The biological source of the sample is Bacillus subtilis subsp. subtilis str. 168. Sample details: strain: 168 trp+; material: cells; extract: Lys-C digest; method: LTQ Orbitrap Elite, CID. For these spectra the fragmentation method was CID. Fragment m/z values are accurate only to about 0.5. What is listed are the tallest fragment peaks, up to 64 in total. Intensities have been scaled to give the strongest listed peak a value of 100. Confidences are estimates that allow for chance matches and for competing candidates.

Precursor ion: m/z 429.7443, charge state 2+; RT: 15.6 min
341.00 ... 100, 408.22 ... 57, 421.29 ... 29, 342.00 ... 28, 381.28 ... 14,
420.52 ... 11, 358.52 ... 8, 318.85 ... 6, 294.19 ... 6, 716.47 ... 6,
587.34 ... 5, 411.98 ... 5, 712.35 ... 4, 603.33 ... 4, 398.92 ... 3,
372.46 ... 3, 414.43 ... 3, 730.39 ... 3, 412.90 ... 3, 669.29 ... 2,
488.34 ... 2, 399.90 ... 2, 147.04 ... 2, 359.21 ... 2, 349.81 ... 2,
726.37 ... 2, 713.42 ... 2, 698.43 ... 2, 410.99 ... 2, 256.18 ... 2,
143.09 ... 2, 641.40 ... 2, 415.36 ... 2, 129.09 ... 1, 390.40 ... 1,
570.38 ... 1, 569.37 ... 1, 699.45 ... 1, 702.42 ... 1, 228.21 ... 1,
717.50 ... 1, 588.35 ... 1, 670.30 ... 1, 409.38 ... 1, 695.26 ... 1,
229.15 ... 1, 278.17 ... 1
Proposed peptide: [Carbamyl]-VEVRNAK
How sure: 0.85
Molecular formula: C35H63N13O12; Calculated monoisotopic mass: 857.4719 Da; Intensity explained: 12%; Protein: Bifunctional malic/malolactic enzyme (ytsJ, O34962); Position in protein: 24-30; Species: Bacillus subtilis; Observed mass: 857.474 Da; Stretches of unproven order: R4-A6
Fragment matches:
| m/z | ion |
|---|---|
| 147.04 | y(1) |
| 488.34 | y(4) |
| 587.34 | y(5) |
| 294.19 | y(5)++ |
| 716.47 | y(6) |
| 712.35 | b(6) |
| 420.52 | precursor-H2O++ |
| 588.35 | y(5) isotope |
| 713.42 | b(6) isotope |
| 717.50 | y(6) isotope |